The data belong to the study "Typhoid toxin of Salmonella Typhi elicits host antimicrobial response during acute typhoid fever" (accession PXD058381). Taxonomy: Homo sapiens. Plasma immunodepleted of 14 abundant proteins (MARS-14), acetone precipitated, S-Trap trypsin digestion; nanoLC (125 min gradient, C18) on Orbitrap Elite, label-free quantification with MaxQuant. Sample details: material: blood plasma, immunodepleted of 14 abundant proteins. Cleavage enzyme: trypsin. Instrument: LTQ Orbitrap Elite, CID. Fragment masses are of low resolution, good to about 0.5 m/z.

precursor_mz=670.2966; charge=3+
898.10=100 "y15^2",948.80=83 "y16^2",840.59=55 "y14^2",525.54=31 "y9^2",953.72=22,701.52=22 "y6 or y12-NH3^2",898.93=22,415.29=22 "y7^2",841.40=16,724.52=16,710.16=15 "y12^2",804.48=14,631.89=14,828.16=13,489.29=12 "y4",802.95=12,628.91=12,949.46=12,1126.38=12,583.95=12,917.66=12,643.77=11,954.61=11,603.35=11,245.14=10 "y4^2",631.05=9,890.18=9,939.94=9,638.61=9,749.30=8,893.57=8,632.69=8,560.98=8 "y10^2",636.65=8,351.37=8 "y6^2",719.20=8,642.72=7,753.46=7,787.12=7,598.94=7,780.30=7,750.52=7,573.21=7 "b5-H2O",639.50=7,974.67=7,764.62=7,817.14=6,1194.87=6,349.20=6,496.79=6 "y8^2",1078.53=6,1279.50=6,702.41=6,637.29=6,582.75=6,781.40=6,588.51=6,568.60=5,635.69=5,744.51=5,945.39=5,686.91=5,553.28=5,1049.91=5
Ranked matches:
  ITDNM[Oxidation]FC[Trioxidation]AGYKPDEGKR (prob. 85%)
Chemical formula: C83H129N23O31S2
Calculated monoisotopic mass: 2007.8666 Da
Precursor error: +0.7 ppm
Backbone bonds with an ion: 10 of 16
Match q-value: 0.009
Stretches of unproven order: N4-M5, F6-C7, P12-D13, E14-R17